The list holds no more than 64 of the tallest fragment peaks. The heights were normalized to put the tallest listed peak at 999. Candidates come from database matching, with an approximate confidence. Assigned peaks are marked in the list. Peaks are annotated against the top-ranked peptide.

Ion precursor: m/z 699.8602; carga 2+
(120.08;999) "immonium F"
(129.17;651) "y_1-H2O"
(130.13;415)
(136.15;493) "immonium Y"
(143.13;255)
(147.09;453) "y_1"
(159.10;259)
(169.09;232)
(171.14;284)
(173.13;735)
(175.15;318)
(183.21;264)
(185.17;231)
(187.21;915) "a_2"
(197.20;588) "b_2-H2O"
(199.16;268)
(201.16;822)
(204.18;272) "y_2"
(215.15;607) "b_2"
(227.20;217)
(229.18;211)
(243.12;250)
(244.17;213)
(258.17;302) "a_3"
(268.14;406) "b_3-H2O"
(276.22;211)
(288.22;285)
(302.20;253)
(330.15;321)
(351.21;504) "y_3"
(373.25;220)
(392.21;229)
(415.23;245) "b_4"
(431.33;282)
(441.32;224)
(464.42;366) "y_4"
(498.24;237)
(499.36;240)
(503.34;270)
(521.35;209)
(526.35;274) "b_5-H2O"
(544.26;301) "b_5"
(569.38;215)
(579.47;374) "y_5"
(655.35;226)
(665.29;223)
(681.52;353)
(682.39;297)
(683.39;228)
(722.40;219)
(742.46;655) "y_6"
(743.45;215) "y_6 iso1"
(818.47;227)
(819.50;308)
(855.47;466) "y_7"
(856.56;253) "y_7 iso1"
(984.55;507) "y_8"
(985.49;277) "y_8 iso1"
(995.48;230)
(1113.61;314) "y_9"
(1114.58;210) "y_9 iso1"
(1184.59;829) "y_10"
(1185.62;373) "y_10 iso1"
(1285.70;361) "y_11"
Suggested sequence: ITAEELYDIFGK
Posterior probability: 99%
Next best: none in contention
PTMs: none
Chemical formula: C65H99N13O21
Monoisotopic mass: 1397.7078 Da
Precursor error: -1.4 ppm
Intensity explained: 54%
Cleavages seen: 11 of 11
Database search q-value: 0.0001
Residues the ladder does not order: none

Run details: The sample is from Exaiptasia diaphana. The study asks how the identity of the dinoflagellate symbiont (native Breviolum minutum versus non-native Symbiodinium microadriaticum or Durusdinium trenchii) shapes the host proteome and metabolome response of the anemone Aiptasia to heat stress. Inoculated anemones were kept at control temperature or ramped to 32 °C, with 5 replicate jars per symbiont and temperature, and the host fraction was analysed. Sample conditions: material: host tissue fraction (symbionts removed). Digested with trypsin. MS2 spectra: HCD, acquired on Orbitrap Fusion Lumos. Fragment tolerance: 0.5 m/z.